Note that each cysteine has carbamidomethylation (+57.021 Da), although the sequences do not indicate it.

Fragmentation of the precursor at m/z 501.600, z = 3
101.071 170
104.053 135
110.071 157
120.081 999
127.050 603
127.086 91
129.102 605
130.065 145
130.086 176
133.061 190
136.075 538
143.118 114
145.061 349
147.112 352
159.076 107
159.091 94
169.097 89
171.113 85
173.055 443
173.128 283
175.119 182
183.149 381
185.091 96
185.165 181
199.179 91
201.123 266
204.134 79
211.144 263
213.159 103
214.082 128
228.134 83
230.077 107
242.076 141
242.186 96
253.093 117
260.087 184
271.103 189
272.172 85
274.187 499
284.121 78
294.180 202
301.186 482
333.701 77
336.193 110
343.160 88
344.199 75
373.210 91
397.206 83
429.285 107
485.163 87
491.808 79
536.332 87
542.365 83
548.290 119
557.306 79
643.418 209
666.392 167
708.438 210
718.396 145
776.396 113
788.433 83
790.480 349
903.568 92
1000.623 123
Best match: GDGSDAPLFTLKPGK (confidence 99%)
Mods: none
Formula: C67H107N17O22
Theoretical neutral mass: 1501.7777 Da
Bond coverage: 12 of 14
Protein: L-ascorbate oxidase pectinesterase-like protein pollen-specific protein-like (SKS11, Q9LJF2)
Position in protein: 201-215
Peak assignments: {"y1": 147.112, "y2": 204.134, "y3": 301.186, "y4": 429.285, "y5": 542.365, "y6": 643.418, "y7": 790.480, "y8": 903.568, "y9": 1000.623, "y10^2": 536.332, "b2": 173.055, "b3": 230.077, "y1-H2O": 129.102, "y1-NH3": 130.086, "y9-H2O^2": 491.808, "b6-H2O": 485.163, "a2": 145.061, "internal-DGS-H2O": 242.076, "internal-DGS": 260.087, "internal-DAPL": 397.206, "imm(F)": 120.081}

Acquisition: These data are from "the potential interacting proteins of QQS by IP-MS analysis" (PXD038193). The sample originates from Arabidopsis thaliana. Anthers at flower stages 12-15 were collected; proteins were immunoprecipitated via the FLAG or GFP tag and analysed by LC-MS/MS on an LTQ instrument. Recorded for this sample: material: anthers; time: flower stage 12-15; genotype: wild type; extract: anti-FLAG immunoprecipitation. Protease used: trypsin. Precursors were fragmented using HCD; instrument: LTQ.